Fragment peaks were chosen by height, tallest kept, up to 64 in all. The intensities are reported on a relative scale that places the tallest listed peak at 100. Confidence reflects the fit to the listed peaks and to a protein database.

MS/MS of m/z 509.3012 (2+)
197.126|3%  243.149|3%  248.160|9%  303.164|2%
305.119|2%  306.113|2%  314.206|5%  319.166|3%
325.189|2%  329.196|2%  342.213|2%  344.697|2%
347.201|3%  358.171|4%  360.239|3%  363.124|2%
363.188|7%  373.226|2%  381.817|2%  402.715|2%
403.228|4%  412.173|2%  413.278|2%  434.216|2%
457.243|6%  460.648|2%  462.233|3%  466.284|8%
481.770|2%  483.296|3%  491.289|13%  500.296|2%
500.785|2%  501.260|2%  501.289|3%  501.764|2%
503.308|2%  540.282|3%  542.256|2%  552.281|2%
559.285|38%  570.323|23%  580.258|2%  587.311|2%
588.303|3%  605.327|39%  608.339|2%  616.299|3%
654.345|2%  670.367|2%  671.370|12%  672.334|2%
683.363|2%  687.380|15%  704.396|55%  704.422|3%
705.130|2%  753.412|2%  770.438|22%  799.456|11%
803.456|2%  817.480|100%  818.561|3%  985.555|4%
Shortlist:
- SILVNKDTK [firm]
Modifications: none; Elemental formula: C44H80N12O15; Calculated monoisotopic mass: 1016.5866 Da; Precursor error: +1.2 ppm; Matched intensity: 64%; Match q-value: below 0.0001; Source protein: Succinate--CoA ligase [ADP-forming] subunit alpha (sucD, Q57AX3); Position in protein: 2-10; Taxon: Brucella abortus; Residues the ladder does not order: S1-I2, T8-K9
Matched peaks:
| m/z | ion |
|---|---|
| 817.480 | y7+ |
| 704.396 | y6+ |
| 605.327 | y5+ |
| 770.438 | b7+ |
| 687.380 | y6-NH3+ |
| 491.289 | y4+ |
| 799.456 | y7-H2O+ |
| 248.160 | y2+ |
| 363.188 | y3+ |
| 457.243 | internal VNKD |
| 314.206 | b3+ |
| 358.171 | internal NKD |
| 588.303 | y5-NH3+ |
| 501.289 | prec-NH3++ isotope |
| 342.213 | internal VNK |
| 500.785 | prec-NH3++ |
| 413.278 | b4+ |
| 500.296 | prec-H2O++ |
| 753.412 | b7-NH3+ |
| 587.311 | y5-H2O+ |
| 303.164 | y5++ |

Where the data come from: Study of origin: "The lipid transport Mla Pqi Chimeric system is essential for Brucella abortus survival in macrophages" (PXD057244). Sample organism: Brucella abortus. Proteins were proteolysed with trypsin. The data come from timsTOF Pro.